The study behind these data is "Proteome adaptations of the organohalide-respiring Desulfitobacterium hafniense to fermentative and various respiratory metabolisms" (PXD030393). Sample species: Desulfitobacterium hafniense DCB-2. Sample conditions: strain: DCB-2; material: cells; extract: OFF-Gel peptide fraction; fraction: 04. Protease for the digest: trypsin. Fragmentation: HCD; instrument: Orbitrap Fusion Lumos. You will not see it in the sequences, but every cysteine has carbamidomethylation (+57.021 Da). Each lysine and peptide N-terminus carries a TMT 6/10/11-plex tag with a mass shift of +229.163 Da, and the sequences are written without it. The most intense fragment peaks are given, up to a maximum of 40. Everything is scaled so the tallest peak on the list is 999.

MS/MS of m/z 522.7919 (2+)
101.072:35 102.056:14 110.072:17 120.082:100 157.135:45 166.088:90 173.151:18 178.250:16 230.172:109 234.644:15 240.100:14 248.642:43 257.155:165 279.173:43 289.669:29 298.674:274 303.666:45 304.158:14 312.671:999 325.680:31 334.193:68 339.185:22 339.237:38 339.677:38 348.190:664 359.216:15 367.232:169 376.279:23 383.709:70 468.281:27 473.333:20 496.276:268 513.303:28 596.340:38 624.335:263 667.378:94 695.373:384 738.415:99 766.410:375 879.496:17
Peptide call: HEQAAIF 99%
Mods: only the fixed ones; Elemental formula: C45[13C]4H74N11[15N]O13; Calculated monoisotopic mass: 1043.5603 Da; Precursor mass error: +8.6 ppm; Matched intensity: 61%; Backbone bonds with an ion: 6 of 6; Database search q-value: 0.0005; From protein: Acetolactate synthase (Dhaf_1175, B8G118); Location: 69-75; Taxon: Desulfitobacterium hafniense; Observed mass: 1043.569 Da; Order not shown by the fragments: none
Fragment annotation: immonium Q 101.072 | immonium E 102.056 | immonium H 110.072 | immonium F 120.082 | y1+ 166.088 | cleaved tag 230.172 | y2+ 279.173 | b4-H2O++ 339.185 | a1+ 339.237 | b4-NH3++ 339.677 | b4++ 348.190 | b1+ 367.232 | b5++ 383.709 | a2+ 468.281 | b2+ 496.276 | a3+ 596.340 | b3+ 624.335 | a4+ 667.378 | b4+ 695.373 | a5+ 738.415 | b5+ 766.410 | b6+ 879.496